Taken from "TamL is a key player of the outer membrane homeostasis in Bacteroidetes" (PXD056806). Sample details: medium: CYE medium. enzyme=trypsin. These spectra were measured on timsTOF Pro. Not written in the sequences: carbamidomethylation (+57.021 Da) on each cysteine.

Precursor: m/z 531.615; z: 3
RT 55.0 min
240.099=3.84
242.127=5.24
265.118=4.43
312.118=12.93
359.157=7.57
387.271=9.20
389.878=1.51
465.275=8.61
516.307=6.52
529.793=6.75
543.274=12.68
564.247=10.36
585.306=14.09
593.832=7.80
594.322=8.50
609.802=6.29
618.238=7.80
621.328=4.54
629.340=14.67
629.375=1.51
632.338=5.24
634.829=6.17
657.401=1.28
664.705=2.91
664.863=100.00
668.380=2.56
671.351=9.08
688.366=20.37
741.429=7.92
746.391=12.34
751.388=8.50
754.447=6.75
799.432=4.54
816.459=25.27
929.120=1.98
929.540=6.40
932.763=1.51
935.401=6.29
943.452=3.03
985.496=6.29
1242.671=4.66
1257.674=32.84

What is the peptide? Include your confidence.
TYAAQELKGDELVR, 99%

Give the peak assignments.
{"265.12": "b2", "387.27": "y3", "465.28": "y8²⁺", "516.31": "y4", "529.79": "y9²⁺", "585.31": "y10-NH3²⁺", "593.83": "y10²⁺", "629.34": "y11²⁺", "664.86": "y12²⁺", "688.37": "y6", "746.39": "y13²⁺", "799.43": "y7-NH3", "816.46": "y7", "929.54": "y8", "1257.67": "y11"}

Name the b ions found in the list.
b2.

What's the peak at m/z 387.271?
The signal at m/z 387.271 is annotated y3: the last 3 residues (LVR), charge 1+.